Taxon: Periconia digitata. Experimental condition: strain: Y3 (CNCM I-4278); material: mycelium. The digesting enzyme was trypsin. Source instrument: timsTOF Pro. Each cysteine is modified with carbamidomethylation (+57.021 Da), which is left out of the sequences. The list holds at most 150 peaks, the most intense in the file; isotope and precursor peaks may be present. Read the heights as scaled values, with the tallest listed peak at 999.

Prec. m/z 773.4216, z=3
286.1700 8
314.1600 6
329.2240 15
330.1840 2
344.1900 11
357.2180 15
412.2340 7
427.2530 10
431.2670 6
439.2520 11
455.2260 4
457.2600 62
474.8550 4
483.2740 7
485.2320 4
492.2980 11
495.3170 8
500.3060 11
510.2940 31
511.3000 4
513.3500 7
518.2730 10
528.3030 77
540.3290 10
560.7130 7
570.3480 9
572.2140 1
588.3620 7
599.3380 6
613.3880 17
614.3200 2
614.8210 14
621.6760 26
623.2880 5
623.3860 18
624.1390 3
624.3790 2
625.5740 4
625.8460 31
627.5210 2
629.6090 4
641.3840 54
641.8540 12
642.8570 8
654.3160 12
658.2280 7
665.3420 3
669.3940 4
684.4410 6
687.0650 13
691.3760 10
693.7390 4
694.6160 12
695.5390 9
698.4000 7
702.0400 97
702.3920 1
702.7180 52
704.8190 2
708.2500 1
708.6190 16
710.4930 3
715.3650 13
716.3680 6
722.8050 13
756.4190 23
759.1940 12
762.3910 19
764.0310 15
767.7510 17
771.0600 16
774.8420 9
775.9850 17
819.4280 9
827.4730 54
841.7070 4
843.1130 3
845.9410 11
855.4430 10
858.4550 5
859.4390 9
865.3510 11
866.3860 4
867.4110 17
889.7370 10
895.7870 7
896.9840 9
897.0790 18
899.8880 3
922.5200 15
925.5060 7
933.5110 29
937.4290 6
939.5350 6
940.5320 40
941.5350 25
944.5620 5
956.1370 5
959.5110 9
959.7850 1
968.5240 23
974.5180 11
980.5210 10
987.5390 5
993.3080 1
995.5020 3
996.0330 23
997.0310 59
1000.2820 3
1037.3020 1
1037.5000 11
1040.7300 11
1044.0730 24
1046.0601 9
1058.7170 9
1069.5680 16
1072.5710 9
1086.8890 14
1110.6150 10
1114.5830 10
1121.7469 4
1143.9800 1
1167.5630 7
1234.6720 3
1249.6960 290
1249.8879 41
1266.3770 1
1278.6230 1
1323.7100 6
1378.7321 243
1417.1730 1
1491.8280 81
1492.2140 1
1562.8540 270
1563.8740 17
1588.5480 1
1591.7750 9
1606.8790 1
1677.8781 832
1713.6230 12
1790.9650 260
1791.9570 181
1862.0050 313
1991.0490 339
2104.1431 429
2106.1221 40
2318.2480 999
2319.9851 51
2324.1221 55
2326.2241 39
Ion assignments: 513.3500 is y4, 1249.6960 is y11, 1378.7321 is y12 +E, 1491.8280 is y13 +I, 1562.8540 is y14 +A, 1677.8781 is y15 +D, 1790.9650 is y16 +I, 1862.0050 is y17 +A, 1991.0490 is y18 +E, 996.0330 is y18²⁺, 2104.1431 is y19 +L, 457.2600 is b4, 528.3030 is b5 +A, 641.3840 is b6 +I, 756.4190 is b7 +D, 940.5320 is b9 +AI, 1069.5680 is b10 +E, 845.9410 is b16²⁺, 1072.5710 is b20²⁺, 1044.0730 is y19-NH3²⁺, 439.2520 is b4-H2O, 510.2940 is b5-H2O, 623.3860 is b6-H2O, 922.5200 is b9-H2O, 500.3060 is a5, 613.3880 is a6, 767.7510 is p-NH3³⁺, 2318.2480 is p, 427.2530 is internal-LLEA, 511.3000 is b5-H2O+i, 941.5350 is b9+i, 1791.9570 is y16+i
ID: TLLEAIDAIEPPSRPSDKPLR
Posterior probability: 99%
Elemental formula: C102H172N28O33
Calculated mass: 2317.2642 Da
Precursor error: -9.1 ppm
Share of listed intensity explained: 78%
Bonds covered: 12 of 20
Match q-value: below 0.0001
Taxon: Periconia digitata
Order not shown by the fragments: T1-L2, P11-S16, K18-L20